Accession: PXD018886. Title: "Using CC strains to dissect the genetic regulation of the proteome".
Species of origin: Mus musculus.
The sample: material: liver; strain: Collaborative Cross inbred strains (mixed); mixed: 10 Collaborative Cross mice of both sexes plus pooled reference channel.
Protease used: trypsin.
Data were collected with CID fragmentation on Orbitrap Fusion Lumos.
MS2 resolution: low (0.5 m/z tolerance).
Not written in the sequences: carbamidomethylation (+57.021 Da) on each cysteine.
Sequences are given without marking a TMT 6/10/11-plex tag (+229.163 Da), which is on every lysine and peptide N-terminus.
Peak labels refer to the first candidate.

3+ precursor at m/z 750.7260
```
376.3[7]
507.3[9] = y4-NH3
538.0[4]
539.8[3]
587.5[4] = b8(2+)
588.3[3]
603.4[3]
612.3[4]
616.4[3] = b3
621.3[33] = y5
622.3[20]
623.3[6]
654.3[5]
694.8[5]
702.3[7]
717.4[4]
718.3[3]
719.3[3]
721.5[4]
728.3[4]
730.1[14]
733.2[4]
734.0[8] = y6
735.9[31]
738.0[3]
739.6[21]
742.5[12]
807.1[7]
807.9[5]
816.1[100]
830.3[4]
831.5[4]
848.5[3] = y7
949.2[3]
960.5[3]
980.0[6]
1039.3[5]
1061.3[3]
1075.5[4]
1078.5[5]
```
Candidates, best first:
- CIITIEDVNDNLPTFTR, 0.90
Modifications: only the fixed ones
Mass error: -0.1 ppm
Share of listed intensity explained: 16%
Backbone bonds with an ion: 5 of 16
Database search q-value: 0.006
Source protein: Desmocollin-2 (Dsc2, P55292)
Residues the ladder does not order: C1-I3, T4-V8, N9-D10, P13-R17